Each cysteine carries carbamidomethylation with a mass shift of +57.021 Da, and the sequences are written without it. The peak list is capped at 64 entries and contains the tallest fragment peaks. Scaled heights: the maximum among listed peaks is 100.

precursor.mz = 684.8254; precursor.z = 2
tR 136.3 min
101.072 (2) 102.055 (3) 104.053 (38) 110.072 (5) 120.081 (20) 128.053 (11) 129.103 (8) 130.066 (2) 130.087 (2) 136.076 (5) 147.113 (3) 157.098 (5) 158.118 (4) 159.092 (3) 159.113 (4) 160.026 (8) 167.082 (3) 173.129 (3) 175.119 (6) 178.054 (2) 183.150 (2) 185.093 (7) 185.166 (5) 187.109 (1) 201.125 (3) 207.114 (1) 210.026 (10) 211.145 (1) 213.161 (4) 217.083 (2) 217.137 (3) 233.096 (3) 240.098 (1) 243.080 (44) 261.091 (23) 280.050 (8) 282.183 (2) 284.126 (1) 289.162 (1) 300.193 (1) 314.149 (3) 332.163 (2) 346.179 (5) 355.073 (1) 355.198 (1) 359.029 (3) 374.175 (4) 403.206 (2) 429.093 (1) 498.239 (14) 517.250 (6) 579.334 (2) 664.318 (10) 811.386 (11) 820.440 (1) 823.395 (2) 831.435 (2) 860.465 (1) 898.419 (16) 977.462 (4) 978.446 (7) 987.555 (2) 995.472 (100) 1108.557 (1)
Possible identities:
  [+42.0106]-SMIPSFFNNNR (prob. 99%)
Mods: acetylation on the N-terminus | Elemental formula: C60H89N17O18S | Intensity explained: 73% | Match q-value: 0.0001 | Organism: Arabidopsis thaliana | Residues whose order the peaks leave open: S1-M2
Fragment assignments:
- 175.119: y1
- 289.162: y2
- 403.206: y3
- 517.250: y4
- 664.318: y5
- 811.386: y6
- 898.419: y7
- 995.472: y8
- 498.239: y8++
- 1108.557: y9
- 261.091: b2
- 374.175: b3
- 977.462: y8-H2O
- 978.446: y8-NH3
- 243.080: b2-H2O
- 102.055: a1
- 233.096: a2
- 346.179: a3
- 157.098: int(PS-CO)
- 167.082: int(PS-H2O)
- 183.150: int(IP-CO)
- 185.093: int(PS)
- 211.145: int(IP)
- 314.149: int(PSF-H2O)
- 332.163: int(PSF)
- 104.053: imm M
- 120.081: imm F

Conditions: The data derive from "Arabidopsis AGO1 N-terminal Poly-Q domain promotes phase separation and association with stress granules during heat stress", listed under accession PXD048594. The sample is from Arabidopsis thaliana. Sample details: material: seedlings, GFP immunoprecipitate. The proteins underwent trypsin digestion. The experiment used Q Exactive Plus as its mass spectrometer.